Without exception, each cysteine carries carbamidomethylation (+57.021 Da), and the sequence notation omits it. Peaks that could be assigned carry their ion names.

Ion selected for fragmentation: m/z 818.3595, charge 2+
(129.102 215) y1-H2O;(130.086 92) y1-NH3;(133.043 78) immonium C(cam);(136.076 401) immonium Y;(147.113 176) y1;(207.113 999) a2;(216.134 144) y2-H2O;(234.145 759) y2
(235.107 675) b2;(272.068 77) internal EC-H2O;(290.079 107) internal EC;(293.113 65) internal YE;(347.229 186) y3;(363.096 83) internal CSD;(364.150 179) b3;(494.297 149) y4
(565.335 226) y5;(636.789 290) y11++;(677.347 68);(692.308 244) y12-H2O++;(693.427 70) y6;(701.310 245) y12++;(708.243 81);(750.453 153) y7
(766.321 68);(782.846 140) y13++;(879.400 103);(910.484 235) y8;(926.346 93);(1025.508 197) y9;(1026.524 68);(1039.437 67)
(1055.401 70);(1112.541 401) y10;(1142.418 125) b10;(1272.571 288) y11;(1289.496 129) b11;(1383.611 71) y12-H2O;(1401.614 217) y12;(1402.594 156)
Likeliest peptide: AYECSDCGKAFISK
ID confidence: firm
Alternatives: none found
Mods: only the fixed ones; Molecular formula: C69H106N18O24S2; Theoretical neutral mass: 1634.7069 Da; Precursor mass error: -1.5 ppm; Bond coverage: 13 of 13; Precursor neutral mass: 1634.704 Da

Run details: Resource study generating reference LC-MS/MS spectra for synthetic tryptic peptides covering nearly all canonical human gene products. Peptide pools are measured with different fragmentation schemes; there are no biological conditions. Sample details: run type: standard. For these spectra the fragmentation method was HCD. Material: synthetic peptides.